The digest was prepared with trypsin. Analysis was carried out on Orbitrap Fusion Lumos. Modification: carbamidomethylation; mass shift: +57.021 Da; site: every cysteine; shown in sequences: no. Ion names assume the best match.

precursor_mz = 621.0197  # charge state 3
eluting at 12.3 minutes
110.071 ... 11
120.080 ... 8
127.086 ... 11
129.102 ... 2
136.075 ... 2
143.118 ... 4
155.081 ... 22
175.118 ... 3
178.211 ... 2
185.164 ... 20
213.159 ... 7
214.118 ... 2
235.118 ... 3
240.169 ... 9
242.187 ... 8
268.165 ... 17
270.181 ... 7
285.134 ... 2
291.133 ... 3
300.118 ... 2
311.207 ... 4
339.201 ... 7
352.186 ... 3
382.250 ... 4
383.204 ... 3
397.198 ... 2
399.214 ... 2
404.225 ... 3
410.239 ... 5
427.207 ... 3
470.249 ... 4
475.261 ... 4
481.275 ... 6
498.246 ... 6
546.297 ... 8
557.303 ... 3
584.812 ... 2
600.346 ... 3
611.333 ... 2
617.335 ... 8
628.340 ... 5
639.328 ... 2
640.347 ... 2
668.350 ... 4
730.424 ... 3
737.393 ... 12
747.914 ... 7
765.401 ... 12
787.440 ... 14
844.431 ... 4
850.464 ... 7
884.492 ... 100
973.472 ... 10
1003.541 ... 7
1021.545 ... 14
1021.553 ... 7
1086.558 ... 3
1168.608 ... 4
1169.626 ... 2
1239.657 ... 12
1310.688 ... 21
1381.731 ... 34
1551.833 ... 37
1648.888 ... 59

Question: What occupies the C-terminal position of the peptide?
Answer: Arginine (R).

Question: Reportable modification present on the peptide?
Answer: No, none to report.

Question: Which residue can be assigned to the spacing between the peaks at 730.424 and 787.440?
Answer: The distance between the peaks is 57.016, which fits the residue mass of glycine (G), 57.021.

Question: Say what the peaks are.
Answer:
mz,ion
175.118,y1
404.225,y4
475.261,y5
546.297,y6
617.335,y7
730.424,y8
787.440,y9
884.492,y10
1021.553,y11
584.812,y12(2+)
1239.657,y13
1310.688,y14
1381.731,y15
747.914,y16(2+)
1551.833,y17
1648.888,y18
213.159,b2
1003.541,y11-H2O
185.164,a2
127.086,internal PG-CO
155.081,internal PG
214.118,internal AAA
235.118,internal HP
268.165,internal LPG
285.134,internal FH
339.201,internal PGIA
410.239,internal PGIAA
427.207,internal AAFH
481.275,internal PGIAAA
110.071,imm(H)
120.080,imm(F)

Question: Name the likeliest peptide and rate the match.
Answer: VLPGIAAAFHPGLAAAASAR
Certainty: firm, 99%

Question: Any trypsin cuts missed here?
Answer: No missed cleavages.

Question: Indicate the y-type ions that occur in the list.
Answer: y1, y4, y5, y6, y7, y8, y9, y10, y11, y12, y13, y14, y15, y16, y17 and y18.

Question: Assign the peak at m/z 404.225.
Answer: Ion y4 is the peak at m/z 404.225: the last 4 residues (ASAR), charge 1+.